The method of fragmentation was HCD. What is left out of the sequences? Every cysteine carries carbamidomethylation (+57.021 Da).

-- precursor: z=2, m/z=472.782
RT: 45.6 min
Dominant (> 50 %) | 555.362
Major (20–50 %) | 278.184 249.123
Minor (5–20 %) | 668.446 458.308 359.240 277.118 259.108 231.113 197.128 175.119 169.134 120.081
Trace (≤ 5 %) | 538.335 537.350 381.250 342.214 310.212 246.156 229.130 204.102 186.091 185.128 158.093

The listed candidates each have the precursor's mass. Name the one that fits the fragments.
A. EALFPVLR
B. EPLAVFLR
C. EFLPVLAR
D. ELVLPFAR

C: EFLPVLAR. Match counts for b and y ions: 1 for A, 1 for B, 8 for C and 2 for D.

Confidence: secure, 99%
Peak identities:
120.08  imm. F
158.09  y1-NH3
169.13  int PV-CO
175.12  y1
185.13  int LA
197.13  int PV
229.13  y2-NH3
246.16  y2
249.12  a2
259.11  b2-H2O
277.12  b2
278.18  y5^2
310.21  int LPV
342.21  y3-NH3
359.24  y3
381.25  int PVLA
458.31  y4
538.34  y5-NH3
555.36  y5
668.45  y6